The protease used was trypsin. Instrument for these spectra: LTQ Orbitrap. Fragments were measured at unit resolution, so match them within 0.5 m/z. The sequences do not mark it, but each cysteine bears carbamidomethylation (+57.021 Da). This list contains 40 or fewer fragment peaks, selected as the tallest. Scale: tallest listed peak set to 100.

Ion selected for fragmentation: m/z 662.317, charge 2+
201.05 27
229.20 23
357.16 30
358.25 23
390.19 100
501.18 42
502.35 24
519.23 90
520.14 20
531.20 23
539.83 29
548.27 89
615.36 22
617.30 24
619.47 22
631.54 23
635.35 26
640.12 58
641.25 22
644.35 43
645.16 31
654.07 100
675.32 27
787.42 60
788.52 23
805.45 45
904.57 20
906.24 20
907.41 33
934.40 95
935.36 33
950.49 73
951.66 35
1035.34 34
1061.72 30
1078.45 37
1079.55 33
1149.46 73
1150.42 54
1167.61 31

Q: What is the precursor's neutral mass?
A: By the relation M = (m/z − 1.00728) × 2, M is 1322.619 Da.

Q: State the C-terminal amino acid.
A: It is arginine (R).

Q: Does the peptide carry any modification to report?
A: Negative.

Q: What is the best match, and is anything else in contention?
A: {"VEQYERETNR": 0.99}

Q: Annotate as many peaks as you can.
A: 390.19 -> y3 | 934.40 -> b7 | 519.23 -> y4 | 548.27 -> y8++ | 1149.46 -> b9 | 1150.42 -> b9 iso1 | 805.45 -> b6 | 1035.34 -> b8 | 935.36 -> b7 iso1 | 357.16 -> b3 | 201.05 -> a2 | 675.32 -> y5 | 229.20 -> b2

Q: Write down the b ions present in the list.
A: b2, b3, b6, b7, b8 and b9.

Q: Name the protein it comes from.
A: ORC ubiquitin ligase 1 (Obi1, Q8K2Y0), residues 226 to 235.

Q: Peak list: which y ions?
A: y3, y4, y5 and y8.

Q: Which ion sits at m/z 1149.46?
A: Peak m/z 1149.46 -> b9: the first 9 residues (VEQYERETN), charge 1+.